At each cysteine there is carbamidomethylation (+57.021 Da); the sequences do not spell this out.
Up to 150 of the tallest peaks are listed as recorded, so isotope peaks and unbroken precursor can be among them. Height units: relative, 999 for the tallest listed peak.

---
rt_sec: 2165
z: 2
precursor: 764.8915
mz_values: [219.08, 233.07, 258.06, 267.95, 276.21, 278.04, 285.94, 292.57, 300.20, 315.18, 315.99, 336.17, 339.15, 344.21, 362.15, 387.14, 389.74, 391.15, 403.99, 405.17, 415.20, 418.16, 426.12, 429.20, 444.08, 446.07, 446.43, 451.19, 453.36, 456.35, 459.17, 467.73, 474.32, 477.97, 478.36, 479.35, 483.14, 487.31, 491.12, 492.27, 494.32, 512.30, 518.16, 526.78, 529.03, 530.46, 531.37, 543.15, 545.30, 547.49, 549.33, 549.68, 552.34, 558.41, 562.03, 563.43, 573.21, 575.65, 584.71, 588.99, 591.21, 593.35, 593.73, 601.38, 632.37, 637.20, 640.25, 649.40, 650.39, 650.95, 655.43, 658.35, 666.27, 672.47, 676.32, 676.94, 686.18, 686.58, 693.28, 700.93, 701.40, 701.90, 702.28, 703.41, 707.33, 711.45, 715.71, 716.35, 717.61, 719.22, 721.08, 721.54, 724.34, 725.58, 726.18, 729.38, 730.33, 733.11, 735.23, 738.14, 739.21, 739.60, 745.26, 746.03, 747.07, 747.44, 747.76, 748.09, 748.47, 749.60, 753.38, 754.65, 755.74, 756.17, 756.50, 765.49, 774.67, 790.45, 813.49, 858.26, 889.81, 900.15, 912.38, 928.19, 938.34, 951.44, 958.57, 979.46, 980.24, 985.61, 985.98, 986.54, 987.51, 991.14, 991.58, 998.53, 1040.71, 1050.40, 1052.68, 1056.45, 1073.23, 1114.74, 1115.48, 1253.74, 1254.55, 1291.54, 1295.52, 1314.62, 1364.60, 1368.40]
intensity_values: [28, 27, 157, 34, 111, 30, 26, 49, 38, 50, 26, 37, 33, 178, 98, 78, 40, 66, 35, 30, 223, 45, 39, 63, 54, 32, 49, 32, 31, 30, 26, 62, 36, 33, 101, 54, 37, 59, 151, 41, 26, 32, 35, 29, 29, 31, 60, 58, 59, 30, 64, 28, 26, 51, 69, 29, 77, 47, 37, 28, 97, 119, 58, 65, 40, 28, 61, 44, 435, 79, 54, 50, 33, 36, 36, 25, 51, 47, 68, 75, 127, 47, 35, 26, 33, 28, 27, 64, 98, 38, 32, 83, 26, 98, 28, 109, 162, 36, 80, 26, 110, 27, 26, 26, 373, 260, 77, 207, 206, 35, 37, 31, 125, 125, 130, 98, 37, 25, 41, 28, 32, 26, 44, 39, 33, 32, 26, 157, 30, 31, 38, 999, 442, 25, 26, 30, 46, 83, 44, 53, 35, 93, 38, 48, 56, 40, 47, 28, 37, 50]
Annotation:
276.21 y2
391.15 y3
478.36 y4
591.21 y5
790.45 y7
986.54 y9
1114.74 y10
593.35 y11++
344.21 b3
415.20 b4
1253.74 b12
701.40 y6-H2O
756.17 prec-H2O++
987.51 y9 M+1
Best match: VEDAKPVAQLSDEK (99%)
Modified residues: none
Molecular formula: C65H109N17O25
Calculated monoisotopic mass: 1527.7781 Da
Precursor mass error: -6.3 ppm
Matched intensity: 26%
Backbone bonds with an ion: 8 of 13
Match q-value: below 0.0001
Species: Prymnesium parvum

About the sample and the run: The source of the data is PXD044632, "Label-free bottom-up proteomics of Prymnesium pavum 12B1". The sample was sourced from Prymnesium parvum. The sample: strain: 12B1; material: lyophilized cell pellet; extract: tryptic peptides (urea/SDS lysate). Proteins were cut into peptides with trypsin. Fragmentation was carried out by CID, with Orbitrap Fusion as the instrument. Expect fragment mass errors of up to 0.5 m/z.